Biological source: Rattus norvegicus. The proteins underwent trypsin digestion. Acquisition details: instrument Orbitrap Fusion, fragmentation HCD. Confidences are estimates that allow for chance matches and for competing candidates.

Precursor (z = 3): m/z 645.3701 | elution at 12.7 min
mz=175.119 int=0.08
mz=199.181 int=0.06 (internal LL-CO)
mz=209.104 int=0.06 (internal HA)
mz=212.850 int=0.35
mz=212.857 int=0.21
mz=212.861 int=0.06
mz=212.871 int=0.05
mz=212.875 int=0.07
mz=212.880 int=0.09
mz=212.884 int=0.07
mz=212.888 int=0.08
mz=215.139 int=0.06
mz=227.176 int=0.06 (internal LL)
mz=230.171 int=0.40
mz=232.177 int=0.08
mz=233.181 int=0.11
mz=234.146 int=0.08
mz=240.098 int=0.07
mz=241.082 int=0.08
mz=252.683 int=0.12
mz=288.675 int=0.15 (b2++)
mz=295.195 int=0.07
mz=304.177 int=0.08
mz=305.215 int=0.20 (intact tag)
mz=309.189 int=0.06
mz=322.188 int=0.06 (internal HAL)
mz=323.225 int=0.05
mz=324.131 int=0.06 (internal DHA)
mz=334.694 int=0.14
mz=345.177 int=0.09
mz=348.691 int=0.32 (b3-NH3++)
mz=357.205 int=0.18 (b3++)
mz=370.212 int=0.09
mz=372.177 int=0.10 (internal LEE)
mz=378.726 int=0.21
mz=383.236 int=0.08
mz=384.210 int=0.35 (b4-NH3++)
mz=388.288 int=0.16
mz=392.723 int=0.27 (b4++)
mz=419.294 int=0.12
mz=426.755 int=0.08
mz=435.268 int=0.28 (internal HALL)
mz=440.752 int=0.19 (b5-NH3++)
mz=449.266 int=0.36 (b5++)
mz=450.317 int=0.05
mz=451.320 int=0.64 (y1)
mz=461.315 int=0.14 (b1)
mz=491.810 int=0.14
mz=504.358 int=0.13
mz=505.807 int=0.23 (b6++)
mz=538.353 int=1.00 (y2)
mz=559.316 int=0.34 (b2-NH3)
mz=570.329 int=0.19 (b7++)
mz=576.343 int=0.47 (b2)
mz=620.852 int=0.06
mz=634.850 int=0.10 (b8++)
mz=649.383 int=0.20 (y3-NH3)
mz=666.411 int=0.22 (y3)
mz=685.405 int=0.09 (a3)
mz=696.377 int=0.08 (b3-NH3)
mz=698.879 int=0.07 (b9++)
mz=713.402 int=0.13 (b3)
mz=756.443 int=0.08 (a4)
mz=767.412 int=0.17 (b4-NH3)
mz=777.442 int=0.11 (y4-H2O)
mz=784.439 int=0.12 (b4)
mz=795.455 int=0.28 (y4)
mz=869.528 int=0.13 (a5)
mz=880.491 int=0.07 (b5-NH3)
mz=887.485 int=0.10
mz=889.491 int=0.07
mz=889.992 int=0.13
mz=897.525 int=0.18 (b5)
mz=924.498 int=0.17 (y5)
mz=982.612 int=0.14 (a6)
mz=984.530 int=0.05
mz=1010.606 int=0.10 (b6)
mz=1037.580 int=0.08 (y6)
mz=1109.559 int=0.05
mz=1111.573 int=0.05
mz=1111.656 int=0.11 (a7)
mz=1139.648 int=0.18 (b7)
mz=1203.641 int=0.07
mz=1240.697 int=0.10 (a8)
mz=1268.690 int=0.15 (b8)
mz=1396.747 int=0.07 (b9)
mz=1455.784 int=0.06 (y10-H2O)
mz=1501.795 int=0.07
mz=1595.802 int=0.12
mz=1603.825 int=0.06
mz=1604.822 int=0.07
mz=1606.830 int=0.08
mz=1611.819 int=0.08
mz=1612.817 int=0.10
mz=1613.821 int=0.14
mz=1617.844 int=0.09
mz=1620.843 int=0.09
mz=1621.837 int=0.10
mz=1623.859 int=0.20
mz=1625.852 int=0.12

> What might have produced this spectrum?
1. (+304.21)-RDHALLEEQSK(+304.21), secure, 99%

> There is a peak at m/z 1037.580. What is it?
The signal at m/z 1037.580 is annotated y6: the last 6 residues (LEEQSK), charge 1+.

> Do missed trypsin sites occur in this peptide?
Number missed: 1, directly after R1.

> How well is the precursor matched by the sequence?
Taking 645.3699 as the calculated m/z, the error equals +0.3 ppm.

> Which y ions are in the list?
y1, y2, y3, y4, y5 and y6.